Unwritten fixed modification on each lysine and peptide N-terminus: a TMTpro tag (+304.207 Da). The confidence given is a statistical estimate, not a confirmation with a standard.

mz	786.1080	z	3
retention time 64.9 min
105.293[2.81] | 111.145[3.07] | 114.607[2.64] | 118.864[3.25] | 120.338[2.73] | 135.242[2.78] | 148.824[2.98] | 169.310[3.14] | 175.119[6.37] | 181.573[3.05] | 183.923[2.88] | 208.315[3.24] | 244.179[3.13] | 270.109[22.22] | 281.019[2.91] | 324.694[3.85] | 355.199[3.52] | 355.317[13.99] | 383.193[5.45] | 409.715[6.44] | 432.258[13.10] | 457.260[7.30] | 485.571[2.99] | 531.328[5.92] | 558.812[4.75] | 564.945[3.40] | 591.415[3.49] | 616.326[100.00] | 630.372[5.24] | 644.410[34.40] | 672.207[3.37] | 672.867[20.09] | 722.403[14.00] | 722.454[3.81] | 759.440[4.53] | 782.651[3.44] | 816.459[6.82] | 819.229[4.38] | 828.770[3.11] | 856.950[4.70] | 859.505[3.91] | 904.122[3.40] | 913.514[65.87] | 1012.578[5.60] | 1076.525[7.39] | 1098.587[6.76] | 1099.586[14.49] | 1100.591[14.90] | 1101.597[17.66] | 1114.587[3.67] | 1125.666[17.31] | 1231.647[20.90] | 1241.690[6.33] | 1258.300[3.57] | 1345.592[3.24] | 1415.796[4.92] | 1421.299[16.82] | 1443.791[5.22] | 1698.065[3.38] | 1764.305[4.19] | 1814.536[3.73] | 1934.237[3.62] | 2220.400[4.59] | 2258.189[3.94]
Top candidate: WRPVASDDIVPGDIVSIGR, probability 0.99
Calculated mass: 2355.2871 Da
Precursor mass error: +6.4 ppm
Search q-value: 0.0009
Source protein: Endoplasmic reticulum transmembrane helix translocase (Atp13a1, Q9EPE9)
Residues: 306-324
Measured neutral mass: 2355.302 Da
Fragment annotation:
y1	175.119
PGD internal	270.109
PVAS internal	355.199
PGDI internal	383.193
y4	432.258
y9^2+	457.260
y5	531.328
b7^2+	558.812
b8^2+	616.326
b2-17	630.372
y6	644.410
b9^2+	672.867
b10^2+	722.403
y7	759.440
y8	816.459
b13^2+	856.950
y9	913.514
y10	1012.578
b7-17	1099.586
b7-17 13C	1100.591
b7-17 13C2	1101.597
y11	1125.666
b8	1231.647
a10	1415.796
b10	1443.791

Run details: Species of origin: Mus musculus. The sample: run type: fraction series; material: white adipose tissue; fraction: basic pH reverse phase fraction 40. Enzymatic digestion was performed using trypsin. Fragmentation: HCD; instrument: Q Exactive HF.